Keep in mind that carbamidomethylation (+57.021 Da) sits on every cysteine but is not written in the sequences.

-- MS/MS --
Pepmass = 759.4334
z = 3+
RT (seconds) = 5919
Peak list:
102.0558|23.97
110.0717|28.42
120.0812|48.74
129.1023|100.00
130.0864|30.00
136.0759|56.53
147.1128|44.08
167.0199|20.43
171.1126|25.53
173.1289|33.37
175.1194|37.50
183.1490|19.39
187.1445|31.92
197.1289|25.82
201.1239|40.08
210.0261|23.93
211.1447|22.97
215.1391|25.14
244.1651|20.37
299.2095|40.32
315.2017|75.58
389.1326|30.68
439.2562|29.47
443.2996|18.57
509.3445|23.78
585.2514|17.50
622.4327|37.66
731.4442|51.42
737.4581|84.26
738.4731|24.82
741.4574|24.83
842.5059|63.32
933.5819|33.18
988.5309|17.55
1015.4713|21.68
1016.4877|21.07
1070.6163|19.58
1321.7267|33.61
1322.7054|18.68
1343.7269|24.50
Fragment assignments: y1 +K at 147.1128; y3 +PA at 315.2017; y4 +K at 443.2996; y7 +ANL at 741.4574; y8 +T at 842.5059; y10 +DI at 1070.6163; y13 +SGE at 1343.7269; b3 +KGI at 299.2095; b5 +PI at 509.3445; b6 +I at 622.4327; b7 +D at 737.4581; b9 +PV at 933.5819; y1-H2O at 129.1023; y1-NH3 at 130.0864; y2-NH3 at 201.1239; int(GI) at 171.1126; int(IP-CO) at 183.1490; int(IT-CO) at 187.1445; int(PV) at 197.1289; int(IP) at 211.1447; int(IT) at 215.1391; int(SGED) at 389.1326; int(PIID) at 439.2562; int(PVSGED) at 585.2514; immonium E at 102.0558
Interpretation: KGIPIIDPVSGEDITANLKPAK, probability 99%
PTMs: none
Elemental formula: C102H174N26O32
Explained intensity: 67%
Protein match: Uncharacterized protein (DPMN_123942, A0A9D4JS11)
Neutral mass: 2275.278 Da
Order not fixed by the main ion series: K1-I3, P4-I5, P8-V9, S10-E12, D13-I14, A16-L18, P20-A21

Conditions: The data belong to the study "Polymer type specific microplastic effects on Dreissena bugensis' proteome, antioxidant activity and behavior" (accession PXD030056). Sample organism: Dreissena rostriformis bugensis. Quagga mussels (Dreissena bugensis) were exposed for nine days to microplastic particles of polyamide, polyethylene terephthalate, polystyrene or polylactic acid, or to ground mussel shell as a natural particle control. Behaviour, antioxidant enzyme activity and the digestive gland proteome were compared between exposure groups. Recorded for this sample: material: digestive gland. The proteins underwent trypsin digestion. MS/MS acquired on Q Exactive HF-X.